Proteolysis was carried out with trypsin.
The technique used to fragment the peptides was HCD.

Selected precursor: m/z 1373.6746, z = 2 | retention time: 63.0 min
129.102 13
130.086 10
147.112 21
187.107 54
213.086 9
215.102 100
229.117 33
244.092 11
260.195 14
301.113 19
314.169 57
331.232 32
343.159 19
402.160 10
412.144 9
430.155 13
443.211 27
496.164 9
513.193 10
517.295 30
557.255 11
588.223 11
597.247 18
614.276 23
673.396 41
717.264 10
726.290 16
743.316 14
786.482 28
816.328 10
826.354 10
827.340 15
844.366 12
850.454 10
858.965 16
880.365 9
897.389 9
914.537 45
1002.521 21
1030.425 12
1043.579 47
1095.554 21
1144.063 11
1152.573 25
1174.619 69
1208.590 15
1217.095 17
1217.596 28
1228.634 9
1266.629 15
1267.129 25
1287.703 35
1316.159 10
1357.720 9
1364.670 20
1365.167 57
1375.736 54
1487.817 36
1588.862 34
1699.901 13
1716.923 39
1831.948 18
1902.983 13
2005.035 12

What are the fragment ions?
y1 +K = 147.112; y2 +L = 260.195; y3 +A = 331.232; y5 +GE = 517.295; y6 +R = 673.396; y7 +L = 786.482; y8 +Q = 914.537; y9 +E = 1043.579; y10 +M = 1174.619; y11 +L = 1287.703; y13 +LS = 1487.817; y14 +T = 1588.862; y15 +Q = 1716.923; y15²⁺ = 858.965; y16 +D = 1831.948; y17 +A = 1902.983; y18²⁺ +T = 1002.521; y20²⁺ +GE = 1095.554; y21²⁺ +N = 1152.573; y22²⁺ +E = 1217.095; y23²⁺ +V = 1266.629; y24²⁺ +V = 1316.159; b2 +DV = 215.102; b3 +V = 314.169; b4 +E = 443.211; b5 +N = 557.255; b6 +G = 614.276; b7 +E = 743.316; b8 +T = 844.366; b10 +AD = 1030.425; y1-H2O = 129.102; y1-NH3 = 130.086; y12-NH3 = 1357.720; y15-NH3 = 1699.901; y15-NH3²⁺ = 850.454; b6-NH3 = 597.247; b7-NH3 = 726.290; b8-H2O = 826.354; b8-NH3 = 827.340; b9-H2O = 897.389; a2 = 187.107; precursor-H2O²⁺ = 1364.670; precursor-NH3²⁺ = 1365.167; internal VE = 229.117; internal EN = 244.092; internal ENG = 301.113; internal VEN = 343.159; internal NGET = 402.160; internal ENGE = 430.155; y22²⁺ 13C = 1217.596; y23²⁺ 13C = 1267.129

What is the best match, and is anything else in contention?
{"DVVENGETADQTLSLMEQLRGEALK": 0.99}

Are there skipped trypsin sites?
The enzyme failed to cut after R20, giving a count of 1.

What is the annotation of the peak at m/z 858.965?
m/z 858.965 is due to y15²⁺, that is, the last 15 residues (QTLSLMEQLRGEALK), charge 2+.

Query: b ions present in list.
b2, b3, b4, b5, b6, b7, b8 and b10.